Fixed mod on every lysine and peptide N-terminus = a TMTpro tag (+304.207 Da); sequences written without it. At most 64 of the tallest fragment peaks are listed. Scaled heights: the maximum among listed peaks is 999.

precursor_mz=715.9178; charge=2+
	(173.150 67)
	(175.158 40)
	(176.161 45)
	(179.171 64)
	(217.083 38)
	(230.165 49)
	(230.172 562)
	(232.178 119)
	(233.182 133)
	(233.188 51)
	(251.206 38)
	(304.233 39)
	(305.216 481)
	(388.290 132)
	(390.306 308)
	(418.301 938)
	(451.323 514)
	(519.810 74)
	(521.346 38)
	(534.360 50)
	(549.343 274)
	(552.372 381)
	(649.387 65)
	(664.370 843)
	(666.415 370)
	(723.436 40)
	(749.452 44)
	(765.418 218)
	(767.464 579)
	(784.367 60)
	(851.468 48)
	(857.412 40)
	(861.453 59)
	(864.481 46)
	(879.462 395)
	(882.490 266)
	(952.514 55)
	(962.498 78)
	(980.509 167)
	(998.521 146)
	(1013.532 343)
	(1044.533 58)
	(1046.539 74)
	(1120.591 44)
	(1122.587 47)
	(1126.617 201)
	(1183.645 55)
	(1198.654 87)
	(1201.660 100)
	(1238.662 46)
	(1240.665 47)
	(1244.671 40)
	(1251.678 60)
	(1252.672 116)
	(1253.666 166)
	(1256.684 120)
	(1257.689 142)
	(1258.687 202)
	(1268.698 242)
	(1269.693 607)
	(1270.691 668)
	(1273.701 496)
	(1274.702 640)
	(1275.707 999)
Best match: LMDTNTK
Est. probability: 0.99
Alternatives: none
Modified residues: only the fixed ones; Theoretical neutral mass: 1429.8096 Da; Precursor error: +8.0 ppm; Share of listed intensity explained: 49%; Backbone bonds with an ion: 6 of 6; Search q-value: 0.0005; From protein: Serine/threonine-protein kinase mTOR (Mtor, Q9JLN9); Protein's organism: Mus musculus; Order not fixed by the main ion series: none
Peak identities:
m/z 451.32: y1
m/z 552.37: y2
m/z 666.42: y3
m/z 767.46: y4
m/z 882.49: y5
m/z 1013.53: y6
m/z 418.30: b1
m/z 549.34: b2
m/z 664.37: b3
m/z 765.42: b4
m/z 879.46: b5
m/z 980.51: b6
m/z 534.36: y2-H2O
m/z 649.39: y3-NH3
m/z 749.45: y4-H2O
m/z 864.48: y5-H2O
m/z 861.45: b5-H2O
m/z 962.50: b6-H2O
m/z 390.31: a1
m/z 521.35: a2
m/z 851.47: a5
m/z 952.51: a6
m/z 217.08: DT internal
m/z 305.22: tag ion

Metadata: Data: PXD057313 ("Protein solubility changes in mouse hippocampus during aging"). This one is from Mus musculus. Sample details: run type: fraction series; material: hippocampus; fraction: 6. Enzyme: trypsin. Mass spectrometer: Orbitrap Exploris 480. Fragmentation method: HCD.